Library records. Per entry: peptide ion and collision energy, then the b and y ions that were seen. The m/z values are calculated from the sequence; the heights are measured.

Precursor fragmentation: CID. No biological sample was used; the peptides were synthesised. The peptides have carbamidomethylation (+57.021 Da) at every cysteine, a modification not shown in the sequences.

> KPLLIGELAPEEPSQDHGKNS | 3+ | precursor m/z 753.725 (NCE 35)
226.1550	2	b2
226.6652	3	b4++
311.7180	2	b6++
329.1512	1	y6++
339.2391	3	b3
348.1878	1	y3
376.2393	2	b7++
393.1805	1	y7++
405.2092	5	y4
432.7813	5	b8++
436.6965	2	y8++
452.3231	8	b4
468.2999	3	b9++
485.2229	35	y9++
516.8262	3	b10++
542.2681	16	y5
549.7441	13	y10++
565.4072	15	b5
581.3475	5	b11++
614.2654	4	y11++
622.4286	7	b6
645.8688	19	b12++
657.2951	8	y6
662.7918	100	y12++
694.3952	5	b13++
698.3104	17	y13++
737.9112	4	b14++
785.3536	3	y7
801.9405	2	b15++
819.3737	6	y15++
847.8845	15	y16++
859.4540	4	b16++
864.5553	16	b8
872.3857	6	y8
904.4265	16	y17++
927.9835	7	b17++
935.5924	74	b9
956.4942	4	b18++
960.9685	10	y18++
969.4385	51	y9
1017.5106	16	y19++
1020.5416	26	b19++
1066.0370	38	y20++
1077.5631	3	b20++
1098.4811	8	y10
1161.6877	12	b11
1227.5237	2	y11
1290.7303	17	b12
1324.5764	16	y12
1395.6135	1	y13

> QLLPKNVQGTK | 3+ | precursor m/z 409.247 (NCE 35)
387.7271	13	y7++
397.2502	9	b7++
433.2405	4	y4
436.2534	100	y8++
492.7955	13	y9++

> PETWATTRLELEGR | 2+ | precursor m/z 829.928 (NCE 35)
232.1404	2	y2
328.1503	5	b3
361.1830	2	y3
472.2352	5	b8++
474.2671	19	y4
487.2749	1	y8++
537.7988	1	y9++
573.3173	2	y10++
585.2667	4	b5
603.3097	4	y5
649.8406	3	b11++
666.3569	5	y11++
686.3144	2	b6
714.3619	2	b12++
716.8808	100	y12++
742.8726	2	b13++
781.4021	4	y13++
787.3621	3	b7
943.4632	4	b8
973.5425	1	y8
1056.5472	3	b9
1074.5902	2	y9
1145.6273	2	y10
1185.5898	25	b10
1298.6740	5	b11
1427.7166	33	b12
1484.7380	5	b13

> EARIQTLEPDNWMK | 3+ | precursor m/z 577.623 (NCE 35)
278.1533	1	y2
350.1928	2	b6++
395.6812	61	y6++
406.7349	14	b7++
460.2025	10	y7++
464.2326	3	y3
470.2722	2	b4
471.2562	69	b8++
516.7446	4	y8++
519.7825	3	b9++
567.2684	16	y9++
598.3307	4	b5
631.2977	3	y10++
687.8397	1	y11++
693.3025	4	y5
699.3784	6	b6
727.3572	7	b12++
765.8903	2	y12++
790.3552	100	y6
792.8774	19	b13++
812.4625	10	b7
919.3978	30	y7
941.5051	17	b8

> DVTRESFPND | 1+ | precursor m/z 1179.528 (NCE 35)
472.2514	3	b4
492.2089	1	y4
601.2940	4	b5
688.3260	5	b6
835.3945	14	b7
864.3846	3	y7
932.4472	2	b8
965.4323	5	y8
1046.4901	35	b9
1064.5007	100	y9

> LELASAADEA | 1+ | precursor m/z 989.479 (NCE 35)
356.2180	2	b3
427.2551	3	b4
476.1987	3	y5
514.2871	3	b5
563.2308	11	y6
585.3243	15	b6
634.2679	6	y7
656.3614	20	b7
747.3519	12	y8
771.3883	33	b8
876.3945	2	y9
900.4309	100	b9

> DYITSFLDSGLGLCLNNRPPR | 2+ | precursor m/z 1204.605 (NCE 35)
369.2245	3	y3
683.8723	1	y12++
727.3297	100	b6
784.9017	1	y14++
840.4138	1	b7
914.9780	1	y16++
958.4940	2	y17++
1009.0178	2	y18++
1026.5261	2	y8
1065.5598	2	y19++
1069.0228	2	b19++
1099.4943	1	b10
1139.6102	1	y9
1147.0916	66	y20++
1196.6317	6	y10
1453.7693	4	y13

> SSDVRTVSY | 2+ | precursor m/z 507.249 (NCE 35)
175.0713	4	b2
182.0812	26	y1
269.1132	66	y2
290.0983	6	b3
368.1816	2	y3
373.1956	2	b7++
389.1667	8	b4
416.7116	12	b8++
420.2165	3	y7++
463.7325	2	y8++
469.2293	5	y4
545.2678	9	b5
625.3304	18	y5
646.3155	4	b6
724.3988	9	y6
745.3839	100	b7
832.4159	46	b8
839.4258	25	y7

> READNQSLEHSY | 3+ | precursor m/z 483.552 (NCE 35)
182.0812	4	y1
269.1132	3	y2
293.6326	4	b5++
324.6530	5	y5++
357.6619	25	b6++
368.1690	7	y6++
401.1779	22	b7++
406.1721	4	y3
432.1983	3	y7++
457.7200	9	b8++
472.2150	100	b4
522.2413	4	b9++
535.2147	26	y4
582.2518	2	y10++
586.2579	5	b5
590.7707	3	b10++
634.2867	10	b11++
648.2988	21	y5
714.3165	4	b6
735.3308	22	y6
801.3486	2	b7

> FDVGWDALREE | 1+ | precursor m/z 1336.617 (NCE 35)
617.3253	18	y5
732.3522	1	y6
975.4531	2	y8
1060.5210	3	b9
1074.5215	100	y9
1189.5483	5	y10

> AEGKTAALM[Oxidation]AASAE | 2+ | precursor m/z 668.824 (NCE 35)
201.0870	1	b2
219.0975	12	y2
306.1296	16	y3
315.1663	1	b7++
371.7083	2	b8++
377.1667	11	y4
386.2034	5	b4
445.2260	3	b9++
448.2038	22	y5
480.7446	18	b10++
487.2511	6	b5
516.2631	23	b11++
540.2737	7	y11++
558.2882	28	b6
559.7792	33	b12++
568.7844	43	y12++
595.2392	100	y6
629.3253	40	b7
633.3057	7	y13++
708.3232	27	y7
742.4094	67	b8
779.3604	19	y8
850.3975	5	y9
889.4448	38	b9
951.4452	7	y10
960.4819	25	b10
1031.5190	70	b11
1079.5402	1	y11
1118.5510	36	b12
1136.5616	12	y12
1189.5881	5	b13

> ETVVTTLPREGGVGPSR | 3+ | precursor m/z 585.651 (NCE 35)
330.1660	2	b3
359.2037	4	y3
416.2252	15	y4
429.2344	3	b4
457.7438	2	y9++
506.2701	58	y10++
515.2936	2	y5
530.2820	2	b5
562.8122	25	y11++
572.3151	4	y6
613.3360	49	y12++
629.3365	2	y7
663.8599	100	y13++
670.3644	2	b13++
698.8752	2	b14++
713.3940	30	y14++
744.4138	2	b7
762.9283	15	y15++

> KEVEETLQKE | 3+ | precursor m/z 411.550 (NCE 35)
148.0604	23	y1
202.6106	5	y3++
259.1526	32	y4++
276.1554	18	y2
308.1529	14	b5++
309.6765	36	y5++
357.2133	14	b3
358.6767	55	b6++
374.1978	9	y6++
404.2140	100	y3
479.2480	18	b8++
486.2558	18	b4
488.2533	9	y8++
517.2980	59	y4
543.2955	77	b9++
552.7746	14	y9++
615.2985	32	b5
618.3457	18	y5
716.3461	36	b6

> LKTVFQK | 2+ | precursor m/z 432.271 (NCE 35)
147.1128	2	y1
242.1863	20	b2
275.1714	1	y2
343.2340	2	b3
375.7291	15	y6++
422.2398	5	y3
442.3024	1	b4
521.3082	10	y4
589.3708	1	b5
622.3559	100	y5
717.4294	6	b6
750.4509	3	y6